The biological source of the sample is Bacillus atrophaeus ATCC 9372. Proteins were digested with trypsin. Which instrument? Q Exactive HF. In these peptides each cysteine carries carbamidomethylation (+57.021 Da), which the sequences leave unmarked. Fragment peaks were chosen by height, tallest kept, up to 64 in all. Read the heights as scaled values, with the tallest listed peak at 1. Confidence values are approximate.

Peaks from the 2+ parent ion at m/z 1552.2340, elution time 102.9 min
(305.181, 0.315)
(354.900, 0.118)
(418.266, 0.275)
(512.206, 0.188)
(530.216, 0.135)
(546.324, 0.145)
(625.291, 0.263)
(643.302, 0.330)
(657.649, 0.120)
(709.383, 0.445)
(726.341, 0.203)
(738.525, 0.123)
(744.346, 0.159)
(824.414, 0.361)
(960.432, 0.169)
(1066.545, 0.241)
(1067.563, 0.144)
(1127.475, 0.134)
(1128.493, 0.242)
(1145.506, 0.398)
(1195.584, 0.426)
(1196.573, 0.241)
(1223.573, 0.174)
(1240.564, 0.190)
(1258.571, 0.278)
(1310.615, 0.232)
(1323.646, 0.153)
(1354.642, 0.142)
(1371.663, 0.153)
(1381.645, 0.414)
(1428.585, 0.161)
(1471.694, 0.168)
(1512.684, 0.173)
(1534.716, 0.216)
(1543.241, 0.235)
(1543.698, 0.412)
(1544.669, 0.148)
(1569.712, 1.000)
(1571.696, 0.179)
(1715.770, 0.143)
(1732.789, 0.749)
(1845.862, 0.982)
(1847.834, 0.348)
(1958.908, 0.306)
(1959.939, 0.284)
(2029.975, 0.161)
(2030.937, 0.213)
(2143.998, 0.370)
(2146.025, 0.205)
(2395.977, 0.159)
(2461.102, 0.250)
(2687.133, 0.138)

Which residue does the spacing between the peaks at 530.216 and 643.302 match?
The match is leucine or isoleucine (L/I): gap 113.086, residue mass 113.084.

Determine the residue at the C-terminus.
Lysine, K.

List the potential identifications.
SGQGEALTTDNAILYGMADENKDYQLTGK
Probability: 99%

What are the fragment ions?
y3 at 305.181, y4 at 418.266, b6-H2O at 512.206, b6 at 530.216, y5 at 546.324, b7-H2O at 625.291, b7 at 643.302, y6 at 709.383, b8-H2O at 726.341, b8 at 744.346, y7 at 824.414, b10 at 960.432, y9 at 1066.545, b12-H2O at 1127.475, b12-NH3 at 1128.493, b12 at 1145.506, y10 at 1195.584, b13-H2O at 1240.564, b13 at 1258.571, y11 at 1310.615, b14-NH3 at 1354.642, b14 at 1371.663, y12 at 1381.645, y27-NH3++ at 1471.694, y13 at 1512.684, b15 at 1534.716, prec-H2O++ at 1543.241, prec-NH3++ at 1543.698, y14 at 1569.712, y15-NH3 at 1715.770, y15 at 1732.789, y16 at 1845.862, y17 at 1958.908, y18 at 2029.975, y19 at 2143.998, y22 at 2461.102

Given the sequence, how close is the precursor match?
The expected m/z is 1552.2299, making the error +2.7 ppm.